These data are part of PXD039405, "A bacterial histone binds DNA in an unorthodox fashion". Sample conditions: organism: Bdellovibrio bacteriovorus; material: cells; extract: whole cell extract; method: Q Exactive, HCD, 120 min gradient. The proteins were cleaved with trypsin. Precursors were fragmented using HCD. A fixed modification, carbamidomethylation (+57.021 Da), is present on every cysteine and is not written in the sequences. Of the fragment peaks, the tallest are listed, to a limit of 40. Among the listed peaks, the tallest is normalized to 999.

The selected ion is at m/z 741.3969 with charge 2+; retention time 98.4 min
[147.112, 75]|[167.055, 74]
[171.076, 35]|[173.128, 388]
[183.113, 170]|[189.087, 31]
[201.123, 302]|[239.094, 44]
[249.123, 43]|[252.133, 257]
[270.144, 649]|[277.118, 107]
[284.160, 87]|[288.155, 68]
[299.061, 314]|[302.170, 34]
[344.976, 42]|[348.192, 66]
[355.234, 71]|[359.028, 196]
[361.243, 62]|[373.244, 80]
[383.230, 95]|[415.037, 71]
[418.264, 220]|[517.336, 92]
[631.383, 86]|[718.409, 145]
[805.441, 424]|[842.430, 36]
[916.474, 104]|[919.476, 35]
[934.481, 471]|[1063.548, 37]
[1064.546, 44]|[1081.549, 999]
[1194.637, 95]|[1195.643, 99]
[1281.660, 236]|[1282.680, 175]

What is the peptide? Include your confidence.
VTSIFESSNVGTLK (prob. 0.99)

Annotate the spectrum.
147.112  y1
171.076  internal TS-H2O
173.128  a2
183.113  b2-H2O
189.087  internal TS
201.123  b2
249.123  internal FE-CO
270.144  b3-H2O
277.118  internal FE
284.160  internal TSI-H2O
288.155  b3
302.170  internal TSI
348.192  internal SIF
361.243  y3
383.230  b4-H2O
418.264  y4
517.336  y5
631.383  y6
718.409  y7
805.441  y8
916.474  y9-H2O
934.481  y9
1063.548  y10-H2O
1064.546  y10-H2O isotope
1081.549  y10
1194.637  y11
1195.643  y11 isotope
1281.660  y12

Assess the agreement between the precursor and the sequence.
Error +1.3 ppm vs. calculated m/z 741.3959.

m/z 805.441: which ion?
The ion y8 accounts for m/z 805.441: the last 8 residues (SSNVGTLK), charge 1+.

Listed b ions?
b2 and b3.

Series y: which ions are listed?
y1, y3, y4, y5, y6, y7, y8, y9, y10, y11 and y12.